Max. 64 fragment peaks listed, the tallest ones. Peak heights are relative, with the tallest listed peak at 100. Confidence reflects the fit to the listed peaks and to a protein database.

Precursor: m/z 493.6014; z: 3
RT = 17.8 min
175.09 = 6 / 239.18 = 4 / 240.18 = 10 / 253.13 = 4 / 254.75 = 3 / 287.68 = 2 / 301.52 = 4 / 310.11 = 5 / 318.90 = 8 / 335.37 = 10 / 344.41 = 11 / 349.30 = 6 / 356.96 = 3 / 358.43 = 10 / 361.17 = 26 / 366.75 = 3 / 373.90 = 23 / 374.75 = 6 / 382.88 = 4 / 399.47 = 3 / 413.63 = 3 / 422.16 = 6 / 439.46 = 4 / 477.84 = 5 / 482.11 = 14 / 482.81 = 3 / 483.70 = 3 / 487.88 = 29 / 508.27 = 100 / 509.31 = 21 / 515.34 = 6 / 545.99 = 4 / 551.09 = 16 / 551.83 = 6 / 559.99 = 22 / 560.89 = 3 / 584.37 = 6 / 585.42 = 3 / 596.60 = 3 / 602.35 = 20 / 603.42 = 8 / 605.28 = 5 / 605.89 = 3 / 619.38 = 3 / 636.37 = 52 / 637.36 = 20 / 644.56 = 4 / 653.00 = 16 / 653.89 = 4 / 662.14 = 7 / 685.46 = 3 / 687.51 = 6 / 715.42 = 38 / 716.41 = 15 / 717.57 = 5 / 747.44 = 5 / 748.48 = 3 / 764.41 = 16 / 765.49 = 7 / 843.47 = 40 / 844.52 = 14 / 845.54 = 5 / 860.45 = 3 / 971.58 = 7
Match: LRC[+71.0371]ASIQKFGER
Estimated confidence: 0.75
Other possibilities: none close
Precursor neutral mass: 1477.782 Da
Assignments:
175.09 = 6 "y1" / 239.18 = 4 "?" / 240.18 = 10 "?" / 253.13 = 4 "?" / 254.75 = 3 "?" / 287.68 = 2 "?" / 301.52 = 4 "?" / 310.11 = 5 "?" / 318.90 = 8 "?" / 335.37 = 10 "?" / 344.41 = 11 "?" / 349.30 = 6 "?" / 356.96 = 3 "?" / 358.43 = 10 "b6++" / 361.17 = 26 "y3" / 366.75 = 3 "?" / 373.90 = 23 "y6-H2O++ or b9+++" / 374.75 = 6 "?" / 382.88 = 4 "y6++" / 399.47 = 3 "?" / 413.63 = 3 "?" / 422.16 = 6 "?" / 439.46 = 4 "y7++" / 477.84 = 5 "?" / 482.11 = 14 "?" / 482.81 = 3 "y8++" / 483.70 = 3 "?" / 487.88 = 29 "precursor-H2O+++" / 508.27 = 100 "y4" / 509.31 = 21 "y4 isotope" / 515.34 = 6 "b4" / 545.99 = 4 "?" / 551.09 = 16 "b9-H2O++" / 551.83 = 6 "?" / 559.99 = 22 "b9++" / 560.89 = 3 "?" / 584.37 = 6 "b5-H2O" / 585.42 = 3 "?" / 596.60 = 3 "?" / 602.35 = 20 "b5" / 603.42 = 8 "b5 isotope" / 605.28 = 5 "y10++" / 605.89 = 3 "?" / 619.38 = 3 "y5-NH3" / 636.37 = 52 "y5" / 637.36 = 20 "y5 isotope" / 644.56 = 4 "?" / 653.00 = 16 "b11++" / 653.89 = 4 "?" / 662.14 = 7 "?" / 685.46 = 3 "?" / 687.51 = 6 "?" / 715.42 = 38 "b6" / 716.41 = 15 "b6 isotope" / 717.57 = 5 "?" / 747.44 = 5 "y6-NH3" / 748.48 = 3 "y6-NH3 isotope" / 764.41 = 16 "y6" / 765.49 = 7 "y6 isotope" / 843.47 = 40 "b7" / 844.52 = 14 "b7 isotope" / 845.54 = 5 "?" / 860.45 = 3 "?" / 971.58 = 7 "b8"

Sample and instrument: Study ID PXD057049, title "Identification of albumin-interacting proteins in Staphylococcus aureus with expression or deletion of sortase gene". Taxon: Staphylococcus aureus. Sample details: genotype: srtA deletion; treatment: albumin bait; extract: albumin pull-down. The digesting enzyme was trypsin. Recorded with CID fragmentation (instrument: LTQ Orbitrap Elite). Expect fragment mass errors of up to 0.5 m/z.